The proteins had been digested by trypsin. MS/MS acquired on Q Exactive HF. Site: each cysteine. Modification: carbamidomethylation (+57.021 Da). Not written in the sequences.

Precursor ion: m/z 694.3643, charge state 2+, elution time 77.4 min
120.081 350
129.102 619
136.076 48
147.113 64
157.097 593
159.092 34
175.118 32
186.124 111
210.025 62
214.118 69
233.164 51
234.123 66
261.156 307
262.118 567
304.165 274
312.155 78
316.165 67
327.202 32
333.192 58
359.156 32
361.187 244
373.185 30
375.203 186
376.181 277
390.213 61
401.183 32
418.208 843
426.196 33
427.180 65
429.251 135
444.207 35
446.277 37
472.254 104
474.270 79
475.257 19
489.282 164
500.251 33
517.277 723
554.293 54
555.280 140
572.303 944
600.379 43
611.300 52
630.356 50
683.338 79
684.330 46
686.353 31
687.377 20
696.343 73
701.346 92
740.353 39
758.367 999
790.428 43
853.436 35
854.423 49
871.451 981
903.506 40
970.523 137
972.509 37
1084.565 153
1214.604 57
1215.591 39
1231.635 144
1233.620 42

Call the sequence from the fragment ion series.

Charge 2+ and m/z 694.3643 put the neutral mass of the precursor at 1386.714 Da.

y series, C-terminal residue first, counted from water plus a proton (19.018):
y1 147.113: +128.095 = K
y2 261.156: +114.043 = N
y3 376.181: +115.025 = D
y4 475.257: +99.076 = V
y5 572.303: +97.046 = P
y6 701.346: +129.043 = E
y7 758.367: +57.021 = G
y8 871.451: +113.084 = L/I
y9 970.523: +99.072 = V
y10 1084.565: +114.042 = N
y11 1231.635: +147.070 = F
Interval from the last y ion to the full peptide (MH+): 156.09 = perhaps R, or G + V (order unknown)

b ladder, read from the N-terminal end, beginning with a proton (1.007):
b(n) 157.097: +156.090 = perhaps R, or G + V (order unknown)
b(n) 304.165: +147.068 = F
b(n) 418.208: +114.043 = N
b(n) 517.277: +99.069 = V
b(n) 630.356: +113.079 = L/I
b(n) 687.377: +57.021 = G

The steps fix [156.090 Da]FNVLGEPVDNK, where a mass stands for residues that they leave open. I and L are not distinguished.

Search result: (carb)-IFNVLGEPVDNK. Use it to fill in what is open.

The gap of 156.090 is (carb)-I, calculated 156.090.
Whole peptide: calculated 1386.714 Da, measured 1386.714.

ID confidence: 90%
Interpreted peaks: {"758.367": "y7+", "871.451": "y8+", "572.303": "y5+", "418.208": "b3+", "517.277": "b4+", "129.102": "a1+", "157.097": "b1+", "262.118": "int FN", "120.081": "immonium F", "261.156": "y2+", "376.181": "y3+", "304.165": "b2+", "361.187": "int FNV", "489.282": "a4+", "1084.565": "y10+", "1231.635": "y11+", "555.280": "y5-NH3+", "970.523": "y9+", "186.124": "int NV-CO", "701.346": "y6+", "683.338": "y6-H2O+", "474.270": "int FNVL", "312.155": "int PVD", "214.118": "int NV", "234.123": "int FN-CO", "147.113": "y1+", "390.213": "a3+", "1214.604": "y11-NH3+", "554.293": "y5-H2O+", "630.356": "b5+", "854.423": "y8-NH3+", "740.353": "y7-H2O+", "853.436": "y8-H2O+", "426.196": "int PVDN", "500.251": "b4-NH3+", "359.156": "y3-NH3+", "327.202": "int NVL", "401.183": "b3-NH3+", "687.377": "b6+", "475.257": "y4+"}